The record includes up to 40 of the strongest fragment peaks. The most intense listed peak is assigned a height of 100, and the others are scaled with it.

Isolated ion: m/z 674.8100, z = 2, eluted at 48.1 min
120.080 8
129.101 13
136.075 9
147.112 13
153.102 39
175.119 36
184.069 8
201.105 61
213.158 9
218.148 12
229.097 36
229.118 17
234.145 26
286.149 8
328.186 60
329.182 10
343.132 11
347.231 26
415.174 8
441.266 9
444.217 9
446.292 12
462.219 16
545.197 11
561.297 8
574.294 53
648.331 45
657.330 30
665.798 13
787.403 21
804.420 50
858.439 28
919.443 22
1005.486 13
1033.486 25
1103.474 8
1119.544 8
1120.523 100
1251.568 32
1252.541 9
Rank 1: PMSNDGVSSAVER (99%)
Molecular formula: C53H89N17O22S; Calculated mass: 1347.6089 Da; Bond coverage: 8 of 12; Observed mass: 1347.605 Da
Fragment assignments:
120.080 8 unknown
129.101 13 unknown
136.075 9 unknown
147.112 13 unknown
153.102 39 unknown
175.119 36 y1
184.069 8 unknown
201.105 61 a2
213.158 9 unknown
218.148 12 unknown
229.097 36 b2
229.118 17 internal-VE
234.145 26 unknown
286.149 8 y2-H2O
328.186 60 unknown
329.182 10 unknown
343.132 11 unknown
347.231 26 unknown
415.174 8 unknown
441.266 9 unknown
444.217 9 unknown
446.292 12 unknown
462.219 16 unknown
545.197 11 b5
561.297 8 y5
574.294 53 unknown
648.331 45 y6
657.330 30 unknown
665.798 13 prec-H2O++
787.403 21 y8-NH3
804.420 50 y8
858.439 28 unknown
919.443 22 y9
1005.486 13 unknown
1033.486 25 y10
1103.474 8 unknown
1119.544 8 unknown
1120.523 100 y11
1251.568 32 y12
1252.541 9 unknown

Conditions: Peptides were produced with trypsin as the protease. Frag. method: HCD.